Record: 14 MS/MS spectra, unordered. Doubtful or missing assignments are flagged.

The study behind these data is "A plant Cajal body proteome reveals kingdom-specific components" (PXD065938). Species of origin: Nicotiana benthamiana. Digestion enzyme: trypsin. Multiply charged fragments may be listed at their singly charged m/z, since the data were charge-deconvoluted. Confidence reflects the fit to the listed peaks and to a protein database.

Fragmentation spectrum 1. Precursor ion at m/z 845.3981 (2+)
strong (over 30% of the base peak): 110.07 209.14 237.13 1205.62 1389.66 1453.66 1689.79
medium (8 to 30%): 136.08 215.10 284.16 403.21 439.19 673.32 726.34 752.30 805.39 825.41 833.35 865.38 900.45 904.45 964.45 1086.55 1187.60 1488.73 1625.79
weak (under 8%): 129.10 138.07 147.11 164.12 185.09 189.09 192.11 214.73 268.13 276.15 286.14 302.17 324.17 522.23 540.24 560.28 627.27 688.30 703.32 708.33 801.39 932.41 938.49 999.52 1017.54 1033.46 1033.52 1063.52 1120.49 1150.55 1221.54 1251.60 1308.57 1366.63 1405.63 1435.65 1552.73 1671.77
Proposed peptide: HVSDTSVVLSM[Oxidation]DNNR
Conf.: very strong
Elemental formula: C67H112N22O27S
Ion assignments: y3 +NNR = 403.21 | y6 +SM[Oxidation]D = 752.30 | y7 +L = 865.38 | y8 +V = 964.45 | y9 +V = 1063.52 | y10 +S = 1150.55 | y11 +T = 1251.60 | y12 +D = 1366.63 | y13 +S = 1453.66 | y14 +V = 1552.73 | b2 +HV = 237.13 | b3 +S = 324.17 | b4 +D = 439.19 | b5 +T = 540.24 | b6 +S = 627.27 | b7 +V = 726.34 | b8 +V = 825.41 | b9 +L = 938.49 | y6-CH4SO = 688.30 | y7-CH4SO = 801.39 | y8-CH4SO = 900.45 | y9-CH4SO = 999.52 | y10-CH4SO = 1086.55 | y11-CH4SO = 1187.60 | y13-CH4SO = 1389.66 | y13-H2O = 1435.65 | y14-CH4SO = 1488.73 | b5-H2O = 522.23 | b7-H2O = 708.33 | a2 = 209.14 | parent = 1689.79 | internal TS = 189.09 | imm(H) = 110.07

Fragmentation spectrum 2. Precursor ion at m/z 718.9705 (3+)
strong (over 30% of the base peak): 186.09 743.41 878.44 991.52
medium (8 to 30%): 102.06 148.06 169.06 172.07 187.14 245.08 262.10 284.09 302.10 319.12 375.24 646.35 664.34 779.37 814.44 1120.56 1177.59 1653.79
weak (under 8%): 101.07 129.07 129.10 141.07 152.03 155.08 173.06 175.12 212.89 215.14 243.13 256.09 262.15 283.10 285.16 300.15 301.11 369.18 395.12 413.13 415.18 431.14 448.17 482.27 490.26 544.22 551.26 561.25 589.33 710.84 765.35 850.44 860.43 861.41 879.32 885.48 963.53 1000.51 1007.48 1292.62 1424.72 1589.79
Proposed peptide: GQVGGDVNVEM[Oxidation]DAAPGVDLSR, carrying an iron(III) ion in place of three protons (+52.911 Da) at an undetermined site
Conf.: strong
Ion assignments: y1 +R = 175.12 | y2 +S = 262.15 | y3 +L = 375.24 | y4 +D = 490.26 | y5 +V = 589.33 | y6 +G = 646.35 | y7 +P = 743.41 | y8 +A = 814.44 | y9 +A = 885.48 | y10 +D = 1000.51 | b2 +GQ = 186.09 | b3 +V = 285.16 | b9 = 879.32 | b2-NH3 = 169.06 | internal PGVD = 369.18 | imm(Q) = 101.07 | imm(E) = 102.06

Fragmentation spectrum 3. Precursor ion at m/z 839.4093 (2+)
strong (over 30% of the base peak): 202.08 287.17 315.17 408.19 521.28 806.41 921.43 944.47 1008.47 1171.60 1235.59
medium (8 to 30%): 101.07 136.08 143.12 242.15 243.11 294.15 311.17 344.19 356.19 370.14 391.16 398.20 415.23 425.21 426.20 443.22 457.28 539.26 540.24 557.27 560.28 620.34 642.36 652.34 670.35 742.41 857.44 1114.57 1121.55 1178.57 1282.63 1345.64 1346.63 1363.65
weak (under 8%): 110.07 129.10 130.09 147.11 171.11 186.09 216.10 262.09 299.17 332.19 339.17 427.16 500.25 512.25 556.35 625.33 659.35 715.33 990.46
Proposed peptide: SGGIQGGISN[Deamidated]GEVINM[Oxidation]K
Conf.: very strong
Elemental formula: C68H116N20O27S
Ion assignments: y1 +K = 147.11 | y2 +M[Oxidation] = 294.15 | y3 +N = 408.19 | y4 +I = 521.28 | y5 +V = 620.34 | y7 +GE = 806.41 | y8 +N[Deamidated] = 921.43 | y9 +S = 1008.47 | y10 +I = 1121.55 | y11 +G = 1178.57 | y12 +G = 1235.59 | y13 +Q = 1363.65 | b3 +SGG = 202.08 | b4 +I = 315.17 | b5 +Q = 443.22 | b6 +G = 500.25 | b7 +G = 557.27 | b8 +I = 670.35 | y1-H2O = 129.10 | y1-NH3 = 130.09 | y3-CH4SO = 344.19 | y3-NH3 = 391.16 | y4-CH4SO = 457.28 | y5-CH4SO = 556.35 | y7-CH4SO = 742.41 | y8-CH4SO = 857.44 | y9-CH4SO = 944.47 | y9-H2O = 990.46 | y11-CH4SO = 1114.57 | y12-CH4SO = 1171.60 | y13-H2O = 1345.64 | y13-NH3 = 1346.63 | b5-H2O = 425.21 | b5-NH3 = 426.20 | b7-H2O = 539.26 | b7-NH3 = 540.24 | b8-H2O = 652.34 | a4 = 287.17 | a5 = 415.23 | a8 = 642.36 | internal GI-CO = 143.12 | internal GI = 171.11 | internal QG = 186.09 | internal IQ = 242.15 | internal QGG = 243.11 | internal NM[Oxidation] = 262.09 | internal GIQ = 299.17 | internal GGIQ = 356.19 | imm(Q) = 101.07

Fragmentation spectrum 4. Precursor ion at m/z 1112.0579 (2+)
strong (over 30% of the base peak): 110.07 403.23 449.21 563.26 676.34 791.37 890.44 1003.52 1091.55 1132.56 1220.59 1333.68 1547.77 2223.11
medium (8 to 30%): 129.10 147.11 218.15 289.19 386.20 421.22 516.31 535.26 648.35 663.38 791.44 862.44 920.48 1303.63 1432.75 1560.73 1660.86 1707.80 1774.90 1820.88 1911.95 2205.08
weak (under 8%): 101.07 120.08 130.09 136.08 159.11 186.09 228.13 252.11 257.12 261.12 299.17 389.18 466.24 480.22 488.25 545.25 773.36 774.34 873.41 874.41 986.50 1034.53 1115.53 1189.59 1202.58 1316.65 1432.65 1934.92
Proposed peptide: unassigned

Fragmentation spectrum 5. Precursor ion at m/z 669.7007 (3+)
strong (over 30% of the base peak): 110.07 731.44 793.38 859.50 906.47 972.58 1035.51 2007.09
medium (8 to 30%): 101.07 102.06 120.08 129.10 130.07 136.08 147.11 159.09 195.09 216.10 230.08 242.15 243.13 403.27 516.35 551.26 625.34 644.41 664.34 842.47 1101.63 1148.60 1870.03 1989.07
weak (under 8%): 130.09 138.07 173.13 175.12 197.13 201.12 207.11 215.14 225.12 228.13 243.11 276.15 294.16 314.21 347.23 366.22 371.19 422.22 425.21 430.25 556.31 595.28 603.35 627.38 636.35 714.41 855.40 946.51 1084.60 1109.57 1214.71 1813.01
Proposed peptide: unknown

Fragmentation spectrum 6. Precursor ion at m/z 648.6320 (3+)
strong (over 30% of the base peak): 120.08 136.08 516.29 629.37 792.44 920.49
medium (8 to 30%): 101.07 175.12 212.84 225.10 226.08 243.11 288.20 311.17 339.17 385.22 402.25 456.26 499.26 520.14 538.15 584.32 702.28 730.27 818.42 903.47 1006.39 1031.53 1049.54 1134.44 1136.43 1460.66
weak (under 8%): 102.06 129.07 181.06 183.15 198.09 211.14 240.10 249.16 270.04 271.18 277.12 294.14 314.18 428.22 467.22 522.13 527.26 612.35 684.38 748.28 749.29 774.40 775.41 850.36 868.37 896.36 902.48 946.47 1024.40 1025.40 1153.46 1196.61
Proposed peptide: QNLEPLFEQYINNLR and an iron(III) ion in place of three protons (+52.911 Da), position not fixed by the fragments
Conf.: strong
Ion assignments: y1 +R = 175.12 | y2 +L = 288.20 | y3 +N = 402.25 | y4 +N = 516.29 | y5 +I = 629.37 | y6 +Y = 792.44 | y7 +Q = 920.49 | y8 +E = 1049.54 | y9 +F = 1196.61 | b2 +QN = 243.11 | b4 +LE[Cation:Fe] = 538.15 | b6 +PL = 748.28 | b8 +FE = 1024.40 | y2-NH3 = 271.18 | y3-NH3 = 385.22 | y4-NH3 = 499.26 | y5-NH3 = 612.35 | y6-NH3 = 775.41 | y7-NH3 = 903.47 | y8-H2O = 1031.53 | b2-H2O = 225.10 | b2-NH3 = 226.08 | b3-NH3 = 339.17 | b4-H2O = 520.14 | b6-H2O = 730.27 | b8-H2O = 1006.39 | b9-H2O = 1134.44 | a1 = 101.07 | internal PL-CO = 183.15 | internal PL = 211.14 | internal FE = 277.12 | imm(E) = 102.06 | imm(F) = 120.08 | imm(Y) = 136.08 | b8 13C = 1025.40

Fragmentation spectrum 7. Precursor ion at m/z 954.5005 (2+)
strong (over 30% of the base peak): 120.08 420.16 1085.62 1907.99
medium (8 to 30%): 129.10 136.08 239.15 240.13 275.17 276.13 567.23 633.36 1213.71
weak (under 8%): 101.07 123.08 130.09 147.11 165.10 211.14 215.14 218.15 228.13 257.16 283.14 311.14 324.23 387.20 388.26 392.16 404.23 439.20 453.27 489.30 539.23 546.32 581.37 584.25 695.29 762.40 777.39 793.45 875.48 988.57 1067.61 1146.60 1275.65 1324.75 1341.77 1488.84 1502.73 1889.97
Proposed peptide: C[Pyro-carbamidomethyl]LYFQKPLLESGTLGAK
Conf.: moderate
Ion assignments: y1 +K = 147.11 | y2 +A = 218.15 | y3 +G = 275.17 | y4 +L = 388.26 | y5 +T = 489.30 | y6 +G = 546.32 | y7 +S = 633.36 | y8 +E = 762.40 | y9 +L = 875.48 | y10 +L = 988.57 | y11 +P = 1085.62 | y12 +K = 1213.71 | y13 +Q = 1341.77 | y14 +F = 1488.84 | b3 +C[Pyro-carbamidomethyl]LY = 420.16 | b4 +F = 567.23 | b5 +Q = 695.29 | b9 = 1146.60 | b10 +E = 1275.65 | y1-H2O = 129.10 | y1-NH3 = 130.09 | y3-H2O = 257.16 | y11-H2O = 1067.61 | y13-NH3 = 1324.75 | b13-H2O = 1502.73 | a3 = 392.16 | a4 = 539.23 | parent = 1907.99 | internal PL = 211.14 | internal TL = 215.14 | internal FQ = 276.13 | internal YF-CO = 283.14 | internal YF = 311.14 | internal PLL = 324.23 | internal FQK = 404.23 | internal YFQ = 439.20 | internal PLLE = 453.27 | imm(Q) = 101.07 | imm(F) = 120.08 | imm(Y) = 136.08

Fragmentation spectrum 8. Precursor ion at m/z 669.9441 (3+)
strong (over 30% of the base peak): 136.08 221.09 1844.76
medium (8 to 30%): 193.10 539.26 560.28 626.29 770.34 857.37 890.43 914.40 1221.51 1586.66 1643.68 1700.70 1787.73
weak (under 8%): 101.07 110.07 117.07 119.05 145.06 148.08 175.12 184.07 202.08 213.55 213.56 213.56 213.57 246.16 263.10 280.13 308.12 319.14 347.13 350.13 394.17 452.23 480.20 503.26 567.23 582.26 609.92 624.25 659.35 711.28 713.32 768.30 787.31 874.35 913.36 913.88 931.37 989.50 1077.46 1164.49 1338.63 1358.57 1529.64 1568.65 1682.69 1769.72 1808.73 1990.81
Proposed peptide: YGSGGGGGGHGSYGSGSSSGGYR
Conf.: very strong
Elemental formula: C81H114N28O33
Ion assignments: y1 +R = 175.12 | y4 +GGY = 452.23 | y5 +S = 539.26 | y6 +S = 626.29 | y7 +S = 713.32 | y8 +G = 770.34 | y9 +S = 857.37 | y10 +G = 914.40 | y11 +Y = 1077.46 | y12 +S = 1164.49 | y13 +G = 1221.51 | y14 +H = 1358.57 | y17 +GGG = 1529.64 | y18 +G = 1586.66 | y19 +G = 1643.68 | y20 +G = 1700.70 | y21 +S = 1787.73 | y22 +G = 1844.76 | b2 +YG = 221.09 | b3 +S = 308.12 | b10 = 787.31 | b12 +GS = 931.37 | y18-H2O = 1568.65 | y20-H2O = 1682.69 | y21-H2O = 1769.72 | y22-H2O(2+) = 913.88 | b4-H2O = 347.13 | b12-H2O = 913.36 | b14-H2O(2+) = 567.23 | a2 = 193.10 | a3 = 280.13 | internal GS-CO = 117.07 | internal GS = 145.06 | internal GSG-H2O = 184.07 | internal GSG = 202.08 | imm(H) = 110.07 | imm(Y) = 136.08

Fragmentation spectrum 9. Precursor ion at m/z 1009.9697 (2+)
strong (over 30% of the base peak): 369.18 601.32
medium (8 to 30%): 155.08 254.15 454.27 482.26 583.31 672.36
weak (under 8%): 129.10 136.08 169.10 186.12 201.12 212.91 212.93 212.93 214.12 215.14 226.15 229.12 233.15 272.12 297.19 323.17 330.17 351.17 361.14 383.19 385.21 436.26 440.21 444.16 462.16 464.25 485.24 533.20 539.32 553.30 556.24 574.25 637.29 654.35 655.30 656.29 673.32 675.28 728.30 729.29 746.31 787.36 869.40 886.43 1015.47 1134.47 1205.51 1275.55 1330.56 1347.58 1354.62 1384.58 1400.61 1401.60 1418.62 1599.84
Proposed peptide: NVSTGDVNVEM[Oxidation]NAAPGVDLT
Conf.: strong
Elemental formula: C82H135N23O34S
Ion assignments: y2 +LT = 233.15 | y6 = 601.32 | y7 +A = 672.36 | b2 +NV = 214.12 | b6 = 574.25 | b7 +V = 673.32 | b8 +N = 787.36 | b9 +V = 886.43 | b10 +E = 1015.47 | b13 +M[Oxidation]NA = 1347.58 | b14 +A = 1418.62 | y2-H2O = 215.14 | y3-H2O = 330.17 | y6-H2O = 583.31 | y7-H2O = 654.35 | b6-H2O = 556.24 | b7-H2O = 655.30 | b7-NH3 = 656.29 | b9-NH3 = 869.40 | b13-NH3 = 1330.56 | b14-CH4SO = 1354.62 | b14-H2O = 1400.61 | b14-NH3 = 1401.60 | a2 = 186.12 | internal PG = 155.08 | internal AP = 169.10 | internal VE-CO = 201.12 | internal VE = 229.12 | internal PGV = 254.15 | internal GDV = 272.12 | internal STGD = 361.14 | internal PGVD = 369.18 | internal GVDL = 385.21 | internal EM[Oxidation]NA = 462.16 | internal PGVDL = 482.26

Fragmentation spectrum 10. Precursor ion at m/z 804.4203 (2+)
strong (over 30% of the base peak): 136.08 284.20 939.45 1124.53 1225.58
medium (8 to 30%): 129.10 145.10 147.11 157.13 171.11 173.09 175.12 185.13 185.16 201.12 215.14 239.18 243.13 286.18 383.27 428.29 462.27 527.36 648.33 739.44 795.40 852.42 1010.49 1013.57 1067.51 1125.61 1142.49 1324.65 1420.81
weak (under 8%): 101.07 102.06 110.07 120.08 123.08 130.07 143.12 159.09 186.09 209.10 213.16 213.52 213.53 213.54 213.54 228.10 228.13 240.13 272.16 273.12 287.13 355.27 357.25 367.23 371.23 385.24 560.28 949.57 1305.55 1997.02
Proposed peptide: VAIVTGGASGFGESTVR
Conf.: moderate
Ion assignments: y1 +R = 175.12 | y4 +STV = 462.27 | y6 +GE = 648.33 | y7 +F = 795.40 | y8 +G = 852.42 | y9 +S = 939.45 | y10 +A = 1010.49 | y11 +G = 1067.51 | y12 +G = 1124.53 | y13 +T = 1225.58 | y14 +V = 1324.65 | b2 +VA = 171.11 | b3 +I = 284.20 | b4 +V = 383.27 | a2 = 143.12 | a4 = 355.27 | internal AI-CO = 157.13 | internal AI = 185.13 | internal IV-CO = 185.16 | internal GGA = 186.09 | internal VT = 201.12 | internal IV = 213.16 | internal GGAS = 273.12 | internal TGGA = 287.13 | internal IVTG = 371.23 | internal AIVT = 385.24 | imm(E) = 102.06 | imm(F) = 120.08

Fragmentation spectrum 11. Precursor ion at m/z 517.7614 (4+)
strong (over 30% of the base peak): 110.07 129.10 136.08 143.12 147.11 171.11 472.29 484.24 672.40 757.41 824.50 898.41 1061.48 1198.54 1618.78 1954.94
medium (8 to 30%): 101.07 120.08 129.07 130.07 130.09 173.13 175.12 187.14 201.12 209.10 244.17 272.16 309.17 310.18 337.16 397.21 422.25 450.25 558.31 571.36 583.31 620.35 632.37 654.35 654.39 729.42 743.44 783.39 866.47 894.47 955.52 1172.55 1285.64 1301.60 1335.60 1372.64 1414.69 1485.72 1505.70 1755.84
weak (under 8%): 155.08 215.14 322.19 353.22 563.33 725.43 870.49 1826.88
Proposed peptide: no confident match

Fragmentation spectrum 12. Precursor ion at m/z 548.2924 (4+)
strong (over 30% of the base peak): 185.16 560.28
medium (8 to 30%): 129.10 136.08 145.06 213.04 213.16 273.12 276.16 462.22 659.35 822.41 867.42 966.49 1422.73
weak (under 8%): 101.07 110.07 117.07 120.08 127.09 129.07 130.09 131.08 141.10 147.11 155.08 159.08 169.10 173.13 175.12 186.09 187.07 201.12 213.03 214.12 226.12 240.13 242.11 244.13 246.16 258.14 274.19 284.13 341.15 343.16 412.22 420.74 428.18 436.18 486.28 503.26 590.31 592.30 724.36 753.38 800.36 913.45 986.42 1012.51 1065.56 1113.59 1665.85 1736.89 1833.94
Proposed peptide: no reliable match

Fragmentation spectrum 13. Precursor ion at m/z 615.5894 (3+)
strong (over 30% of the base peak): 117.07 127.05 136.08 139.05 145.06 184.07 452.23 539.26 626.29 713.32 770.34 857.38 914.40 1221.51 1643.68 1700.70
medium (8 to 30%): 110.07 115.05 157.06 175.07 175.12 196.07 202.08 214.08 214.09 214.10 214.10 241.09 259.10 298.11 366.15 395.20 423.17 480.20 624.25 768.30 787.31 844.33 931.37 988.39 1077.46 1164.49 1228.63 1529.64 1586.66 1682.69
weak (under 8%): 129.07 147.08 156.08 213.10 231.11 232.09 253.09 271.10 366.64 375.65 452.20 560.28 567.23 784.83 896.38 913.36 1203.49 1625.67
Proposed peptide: GSGGGGGGHGSYGSGSSSGGYR
Conf.: very strong
Elemental formula: C72H105N27O31
Ion assignments: y1 +R = 175.12 | y3 +GY = 395.20 | y4 +G = 452.23 | y5 +S = 539.26 | y6 +S = 626.29 | y7 +S = 713.32 | y8 +G = 770.34 | y9 +S = 857.38 | y10 +G = 914.40 | y11 +Y = 1077.46 | y12 +S = 1164.49 | y13 +G = 1221.51 | y17 = 1529.64 | y18 +G = 1586.66 | y19 +G = 1643.68 | y20 +G = 1700.70 | b2 +GS = 145.06 | b3 +G = 202.08 | b4 +G = 259.10 | b9 = 624.25 | b11 +GS = 768.30 | b12 +Y = 931.37 | b13 +G = 988.39 | y10-H2O = 896.38 | y13-H2O = 1203.49 | y18-H2O(2+) = 784.83 | y19-H2O = 1625.67 | y20-H2O = 1682.69 | b2-H2O = 127.05 | b3-H2O = 184.07 | b4-H2O = 241.09 | b5-H2O = 298.11 | b11-H2O(2+) = 375.65 | b12-H2O = 913.36 | a2 = 117.07 | a4 = 231.11 | internal GG = 115.05 | internal SS-CO = 147.08 | internal SS-H2O = 157.06 | internal SS = 175.07 | internal SGS-H2O = 214.08 | internal SGS = 232.09 | imm(H) = 110.07 | imm(Y) = 136.08

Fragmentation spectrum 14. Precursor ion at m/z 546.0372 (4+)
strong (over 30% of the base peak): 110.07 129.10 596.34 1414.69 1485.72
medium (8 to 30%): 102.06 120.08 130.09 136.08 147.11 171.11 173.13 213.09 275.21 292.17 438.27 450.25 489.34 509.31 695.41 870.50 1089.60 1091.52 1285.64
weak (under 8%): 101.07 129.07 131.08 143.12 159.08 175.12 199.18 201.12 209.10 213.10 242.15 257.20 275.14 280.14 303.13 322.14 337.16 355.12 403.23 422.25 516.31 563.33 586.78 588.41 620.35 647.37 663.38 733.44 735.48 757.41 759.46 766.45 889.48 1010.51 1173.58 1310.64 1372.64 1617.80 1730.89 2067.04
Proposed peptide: LGAAHLGLHHYDEAVSAYKK via the M+1 peak
Conf.: very strong
Elemental formula: C99H150N28O28
Ion assignments: y1 +K = 147.11 | y2 +K = 275.21 | y3 +Y = 438.27 | y4 +A = 509.31 | y5 +S = 596.34 | y6 +V = 695.41 | y7 +A = 766.45 | y9 +DE = 1010.51 | y10 +Y = 1173.58 | y11 +H = 1310.64 | y14 +GLH = 1617.80 | y15 +L = 1730.89 | y19 = 2067.04 | b2 +LG = 171.11 | b3 +A = 242.15 | b5 +AH = 450.25 | b6 +L = 563.33 | b7 +G = 620.35 | b8 +L = 733.44 | b9 +H = 870.50 | b12 +HYD = 1285.64 | b13 +E = 1414.69 | b14 +A = 1485.72 | y1-H2O = 129.10 | y1-NH3 = 130.09 | y2-H2O = 257.20 | a2 = 143.12 | a5 = 422.25 | internal GA-CO = 101.07 | internal GA = 129.07 | internal SA-CO = 131.08 | internal SA = 159.08 | internal AH = 209.10 | internal AAH = 280.14 | internal YK = 292.17 | internal SAY = 322.14 | internal GAAH = 337.16 | imm(E) = 102.06 | imm(H) = 110.07 | imm(Y) = 136.08